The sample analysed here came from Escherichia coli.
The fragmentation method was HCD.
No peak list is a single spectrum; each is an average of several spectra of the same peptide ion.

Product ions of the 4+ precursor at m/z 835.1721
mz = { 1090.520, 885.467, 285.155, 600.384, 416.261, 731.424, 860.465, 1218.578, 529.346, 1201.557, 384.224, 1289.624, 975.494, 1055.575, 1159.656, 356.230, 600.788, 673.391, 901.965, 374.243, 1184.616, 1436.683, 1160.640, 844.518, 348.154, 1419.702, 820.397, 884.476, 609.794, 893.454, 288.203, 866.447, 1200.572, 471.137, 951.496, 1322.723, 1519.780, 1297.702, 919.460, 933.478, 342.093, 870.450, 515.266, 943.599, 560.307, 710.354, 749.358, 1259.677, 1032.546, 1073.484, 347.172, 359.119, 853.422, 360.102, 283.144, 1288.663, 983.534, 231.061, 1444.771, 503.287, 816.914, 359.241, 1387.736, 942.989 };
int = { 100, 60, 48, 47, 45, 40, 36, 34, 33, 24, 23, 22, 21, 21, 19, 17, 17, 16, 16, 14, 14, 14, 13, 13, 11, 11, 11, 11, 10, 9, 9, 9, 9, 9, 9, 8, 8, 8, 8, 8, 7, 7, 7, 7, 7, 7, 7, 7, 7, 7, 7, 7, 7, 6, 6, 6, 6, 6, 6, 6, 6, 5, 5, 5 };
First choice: GLNVMQNLLTAHPDVQAVFAQN(deam)DEMALGALR [99%]
Calculated mass: 3336.6595 Da; Matched intensity: 66%; Bond coverage: 19 of 30; Protein: Ribose import binding protein RbsB (rbsB, P02925); Location: 194-224; Taxon: Escherichia coli
Marked peaks:
ion	m/z
y10	1090.520
b3	285.155
y6	600.384
y4	416.261
y7	731.424
y8	860.465
y11	1218.578
y5	529.346
y11-NH3	1201.557
b4	384.224
y12	1289.624
y9	975.494
a4	356.230
y11-H2O++	600.788
b17++	901.965
y13	1436.683
y11++	609.794
b17-NH3++	893.454
y2	288.203
b16++	866.447
y11-H2O	1200.572
b18++	951.496
int. N(deam)DE-H2O	342.093
b8	870.450
b5	515.266
y10-NH3	1073.484
int. FAQ	347.172
int. QN(deam)D	359.119
b8-NH3	853.422
int. N(deam)DE	360.102
b9	983.534
int. N(deam)D	231.061
y3	359.241
b18-NH3++	942.989